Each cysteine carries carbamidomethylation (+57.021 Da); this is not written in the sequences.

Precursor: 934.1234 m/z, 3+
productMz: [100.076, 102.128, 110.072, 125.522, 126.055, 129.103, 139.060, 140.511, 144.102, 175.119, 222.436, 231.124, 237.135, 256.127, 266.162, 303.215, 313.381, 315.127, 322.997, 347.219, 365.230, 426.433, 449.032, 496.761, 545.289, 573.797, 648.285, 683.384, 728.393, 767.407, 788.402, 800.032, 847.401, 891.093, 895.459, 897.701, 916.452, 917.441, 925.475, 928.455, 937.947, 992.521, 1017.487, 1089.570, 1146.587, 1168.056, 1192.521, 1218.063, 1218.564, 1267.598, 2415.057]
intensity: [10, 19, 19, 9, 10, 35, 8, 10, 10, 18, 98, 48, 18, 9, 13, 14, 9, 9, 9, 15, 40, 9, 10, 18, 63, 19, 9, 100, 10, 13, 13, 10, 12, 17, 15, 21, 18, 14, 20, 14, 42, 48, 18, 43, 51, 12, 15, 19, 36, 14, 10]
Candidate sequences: {"KHVTTAEGTPGTTDQEGPPPDGPPEKR as its M+1 isotope": "90%"}
Modifications: none | Calculated mass: 2798.3471 Da | Bond coverage: 12 of 26 | Protein match: AT-rich interactive domain-containing protein 1A (ARID1A, O14497) | Residues: 1880-1906 | Species: Homo sapiens | Residues whose order the peaks leave open: T4-E7, G8-T9, P10-E16, P20-D21, G22-E25
Fragment matches: imm. H = 110.072; y1 = 175.119; internal HV = 237.135; internal GTP = 256.127; b2 = 266.162; y2 = 303.215; b3-H2O = 347.219; b3 = 365.230; y9 2+ = 496.761; y10 2+ = 545.289; y11 2+ = 573.797; y6 = 683.384; b7 = 767.407; y26 3+ = 891.093; y8 = 895.459; b9 = 925.475; y18 2+ = 937.947; y9 = 992.521; y10 = 1089.570; y11 = 1146.587; y24 2+ = 1218.063; y24 2+ isotope = 1218.564; y25 2+ = 1267.598

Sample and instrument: The specimen is from Homo sapiens. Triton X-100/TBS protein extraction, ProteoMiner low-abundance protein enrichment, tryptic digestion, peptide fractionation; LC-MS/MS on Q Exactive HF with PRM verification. The sample: material: kidney tissue; method: LC-MS/MS, Q Exactive HF. The peptides result from digestion with trypsin. Fragmentation = HCD.